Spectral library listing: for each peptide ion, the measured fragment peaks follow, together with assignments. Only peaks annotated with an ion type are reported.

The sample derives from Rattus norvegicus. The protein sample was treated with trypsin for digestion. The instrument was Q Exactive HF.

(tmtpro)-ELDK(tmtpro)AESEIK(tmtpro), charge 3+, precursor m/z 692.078
305.214 189 tag ion
406.262 17 a1
434.256 107 b1
451.320 232 y1
564.403 92 y2
662.368 195 b3
686.075 16 precursor-H2O^3+
780.478 138 y4
891.513 16 y5-H2O
909.524 74 y5
980.558 90 y6
1165.708 53 b5
1266.756 24 a6
1294.750 116 b6
1381.782 46 b7
1412.860 136 y7
1482.829 49 a8
1492.812 23 b8-H2O
1510.824 201 b8
1527.884 27 y8
1595.913 23 a9
1623.908 104 b9
1640.973 62 y9
2074.219 999 precursor
Probability: 0.99